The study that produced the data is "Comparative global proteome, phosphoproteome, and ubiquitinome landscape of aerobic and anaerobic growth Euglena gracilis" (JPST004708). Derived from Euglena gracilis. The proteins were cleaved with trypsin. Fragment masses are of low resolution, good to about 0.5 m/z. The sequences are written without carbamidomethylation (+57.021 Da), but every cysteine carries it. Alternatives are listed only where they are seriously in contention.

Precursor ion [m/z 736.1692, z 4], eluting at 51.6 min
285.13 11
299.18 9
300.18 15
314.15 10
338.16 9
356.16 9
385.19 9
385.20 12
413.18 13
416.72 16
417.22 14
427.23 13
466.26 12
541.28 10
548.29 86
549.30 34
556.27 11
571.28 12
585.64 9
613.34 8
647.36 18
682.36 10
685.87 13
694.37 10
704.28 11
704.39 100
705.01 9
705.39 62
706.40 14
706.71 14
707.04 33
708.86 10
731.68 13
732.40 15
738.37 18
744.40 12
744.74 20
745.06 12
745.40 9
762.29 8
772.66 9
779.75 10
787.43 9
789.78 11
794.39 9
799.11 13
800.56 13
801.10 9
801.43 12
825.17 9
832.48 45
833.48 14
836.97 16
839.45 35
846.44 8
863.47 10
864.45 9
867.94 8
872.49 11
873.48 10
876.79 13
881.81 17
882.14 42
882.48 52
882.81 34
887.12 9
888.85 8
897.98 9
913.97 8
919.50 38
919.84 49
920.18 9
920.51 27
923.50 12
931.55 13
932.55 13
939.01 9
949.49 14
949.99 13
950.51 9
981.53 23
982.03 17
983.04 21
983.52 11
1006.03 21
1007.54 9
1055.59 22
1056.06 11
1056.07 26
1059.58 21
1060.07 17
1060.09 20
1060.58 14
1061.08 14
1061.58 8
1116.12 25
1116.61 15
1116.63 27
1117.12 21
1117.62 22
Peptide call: GKIGANGILGVSMAVCRAAALVKGVPLYR, almost certain, 99%
PTMs: only the fixed ones
Mass error: -1.4 ppm
Share of listed intensity explained: 38%
Cleavages seen: 17 of 28
Protein: phosphopyruvate hydratase (eno02, Q9LEK7)
Precursor neutral mass: 2940.648 Da
Order taken from the database: G1-K2, G4-A5, G7-I8, G10-V11, S12-M13, C16-A20, P26-L27, Y28-R29
Fragment matches: y6+ (704.39), y4+ (548.29), y27+++ (919.84), y7+ (832.48), y26+++ (882.14), y24+++ (839.45), y4+ M+1 (549.30), y20+++ (707.04), y21++ (1116.12), y18++ (981.53), b22++ (1055.59), b21++ (1006.03), y20++ (1059.58), y5+ (647.36), y15++ (836.97), b20++ (949.49), y7+ M+1 (833.48), b5+ (427.23), y8+ (931.55), y16++ (872.49), b6+ (541.28), y2+ (338.16), b3+ (299.18), y14++ (787.43), b4+ or b8++ (356.16)